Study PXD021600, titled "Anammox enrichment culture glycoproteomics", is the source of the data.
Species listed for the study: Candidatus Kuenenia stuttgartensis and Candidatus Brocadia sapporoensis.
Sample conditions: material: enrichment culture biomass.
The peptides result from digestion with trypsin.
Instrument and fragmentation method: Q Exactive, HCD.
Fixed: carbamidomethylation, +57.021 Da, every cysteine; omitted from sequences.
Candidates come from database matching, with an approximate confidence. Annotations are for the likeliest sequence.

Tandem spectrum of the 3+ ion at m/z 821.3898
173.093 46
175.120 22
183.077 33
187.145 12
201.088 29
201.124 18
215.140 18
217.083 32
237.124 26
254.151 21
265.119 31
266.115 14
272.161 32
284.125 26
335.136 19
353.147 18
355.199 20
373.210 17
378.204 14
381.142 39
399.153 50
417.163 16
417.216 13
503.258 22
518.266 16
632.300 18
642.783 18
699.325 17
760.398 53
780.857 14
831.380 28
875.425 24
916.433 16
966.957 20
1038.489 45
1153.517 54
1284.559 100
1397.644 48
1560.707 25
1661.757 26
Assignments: 175.120 -> y1, 503.258 -> y4, 632.300 -> y5, 760.398 -> y6, 875.425 -> y7, 1038.489 -> y8, 1153.517 -> y9, 1284.559 -> y10, 642.783 -> y10(2+), 1397.644 -> y11, 699.325 -> y11(2+), 1560.707 -> y12, 780.857 -> y12(2+), 1661.757 -> y13, 831.380 -> y13(2+), 916.433 -> y15(2+), 966.957 -> y16(2+), 201.088 -> b2, 417.163 -> b4, 183.077 -> b2-H2O, 284.125 -> b3-H2O, 399.153 -> b4-H2O, 173.093 -> a2, 187.145 -> int IT-CO, 215.140 -> int IT, 217.083 -> int TD, 237.124 -> int TY-CO, 254.151 -> int ITG-H2O, 265.119 -> int TY, 272.161 -> int ITG, 373.210 -> int TGIT, 378.204 -> int ITY
Hits:
1. EATDITGITYIMDYDKEQAER (prob. 99%)
Calculated mass: 2461.1319 Da
Error: +6.4 ppm
Backbone bonds with an ion: 15 of 20
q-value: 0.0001
Protein match: Glutamate synthase (NADPH) large chain (KsCSTR_11170, Q1PYI0)
Residues: 501-521
Protein's organism: Kuenenia stuttgartiensis
Precursor neutral mass: 2461.148 Da
Order taken from the database: E1-A2, T3-D4, G7-I8, Q18-E20